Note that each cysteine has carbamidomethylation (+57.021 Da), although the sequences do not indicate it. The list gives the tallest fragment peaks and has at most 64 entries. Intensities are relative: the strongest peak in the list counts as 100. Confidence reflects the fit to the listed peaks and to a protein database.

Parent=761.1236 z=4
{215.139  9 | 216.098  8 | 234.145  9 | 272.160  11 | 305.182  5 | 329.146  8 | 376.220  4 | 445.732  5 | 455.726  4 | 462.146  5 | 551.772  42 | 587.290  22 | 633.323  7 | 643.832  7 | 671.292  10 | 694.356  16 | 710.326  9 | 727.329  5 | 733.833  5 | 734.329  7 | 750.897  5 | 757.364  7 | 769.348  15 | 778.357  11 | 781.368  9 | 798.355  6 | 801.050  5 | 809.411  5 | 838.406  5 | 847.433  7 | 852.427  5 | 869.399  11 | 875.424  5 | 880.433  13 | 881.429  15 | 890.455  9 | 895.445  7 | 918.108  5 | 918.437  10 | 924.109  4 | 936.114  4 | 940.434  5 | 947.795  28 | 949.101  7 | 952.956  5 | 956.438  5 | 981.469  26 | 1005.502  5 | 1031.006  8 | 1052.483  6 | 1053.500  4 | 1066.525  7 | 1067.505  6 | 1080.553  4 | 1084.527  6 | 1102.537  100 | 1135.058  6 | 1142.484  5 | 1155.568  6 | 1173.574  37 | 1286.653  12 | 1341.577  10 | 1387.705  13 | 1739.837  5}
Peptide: SLAQEIMHAVGDSSDITLAPDEKQEAASK
How sure: high, 99%
PTMs: none
Chemical formula: C127H209N35O49S
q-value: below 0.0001
Neutral mass: 3040.465 Da
Stretches of unproven order: S1-L2, I6-M7, S13-D15, P20-D21, E22-K23, Q24-E25, S28-K29
Fragment matches: 215.139 = internal IT; 234.145 = y2; 272.160 = b3; 305.182 = y3; 329.146 = internal AQE; 376.220 = y4; 445.732 = y8^2; 455.726 = b8^2; 551.772 = y10^2; 587.290 = y11^2; 633.323 = y6; 643.832 = y12^2; 694.356 = y13^2; 727.329 = internal PDEKQE; 750.897 = y14^2; 838.406 = y24^3; 881.429 = y25^3; 890.455 = y8; 895.445 = y17^2; 924.109 = y26^3; 947.795 = y27^3; 952.956 = y18^2; 1031.006 = y20^2; 1066.525 = y21^2; 1067.505 = b21-H2O^2; 1080.553 = b10; 1084.527 = y10-H2O; 1102.537 = y10; 1135.058 = y22^2; 1155.568 = y11-H2O; 1173.574 = y11; 1286.653 = y12; 1387.705 = y13

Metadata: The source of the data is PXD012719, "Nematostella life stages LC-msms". Taxonomy: Nematostella vectensis. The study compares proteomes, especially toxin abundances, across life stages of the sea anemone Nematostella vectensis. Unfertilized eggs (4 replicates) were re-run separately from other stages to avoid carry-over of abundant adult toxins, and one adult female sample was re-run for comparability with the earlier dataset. The digesting enzyme was trypsin. The fragmentation method was HCD, and the measurements were made on Q Exactive.